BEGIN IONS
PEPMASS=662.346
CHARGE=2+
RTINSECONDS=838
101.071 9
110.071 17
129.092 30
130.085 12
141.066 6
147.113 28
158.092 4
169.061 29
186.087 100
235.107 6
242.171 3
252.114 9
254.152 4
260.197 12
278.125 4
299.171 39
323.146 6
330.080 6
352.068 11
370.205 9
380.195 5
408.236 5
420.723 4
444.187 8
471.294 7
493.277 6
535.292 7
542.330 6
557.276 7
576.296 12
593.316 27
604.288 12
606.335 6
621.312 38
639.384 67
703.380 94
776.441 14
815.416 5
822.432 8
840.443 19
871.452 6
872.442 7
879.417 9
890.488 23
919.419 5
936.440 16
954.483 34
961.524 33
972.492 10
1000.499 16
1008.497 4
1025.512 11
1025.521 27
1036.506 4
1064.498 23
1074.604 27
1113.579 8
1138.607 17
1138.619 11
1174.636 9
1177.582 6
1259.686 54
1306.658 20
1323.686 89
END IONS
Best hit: GQLANHPAM(ox)QIK
Estimated confidence: 99%
Alternatives: nothing close
Formula: C56H94N18O17S
Explained intensity: 78%
Cleavages seen: 10 of 11
Termini: one end was not made by the enzyme
Fragment annotation: 101.071 immonium Q, 110.071 immonium H, 130.085 y1-NH3, 147.113 y1, 158.092 a2, 169.061 b2-NH3, 186.087 b2, 260.197 y2, 299.171 b3, 323.146 ANH internal, 370.205 b4, 420.723 y7++, 471.294 y4-CH4SO, 535.292 y4, 542.330 y5-CH4SO, 557.276 PAM(ox)QI internal, 593.316 a6, 604.288 b6-NH3, 606.335 y5, 621.312 b6, 639.384 y6-CH4SO, 703.380 y6, 776.441 y7-CH4SO, 840.443 y7, 872.442 b9-CH4SO, 890.488 y8-CH4SO, 919.419 b9-NH3, 936.440 b9, 954.483 y8, 961.524 y9-CH4SO, 1000.499 b10-CH4SO, 1008.497 y9-NH3, 1025.521 y9, 1036.506 a10, 1064.498 b10, 1074.604 y10-CH4SO, 1113.579 b11-CH4SO, 1138.607 y10, 1177.582 b11, 1323.686 precursor

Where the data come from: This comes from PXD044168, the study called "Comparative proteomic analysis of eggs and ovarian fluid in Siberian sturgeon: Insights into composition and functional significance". This one is from Acipenser baerii. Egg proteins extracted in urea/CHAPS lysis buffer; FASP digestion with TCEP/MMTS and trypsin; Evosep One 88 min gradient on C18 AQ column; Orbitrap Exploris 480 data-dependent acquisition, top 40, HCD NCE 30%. Protease used: trypsin. Spectrometer: Orbitrap Exploris 480.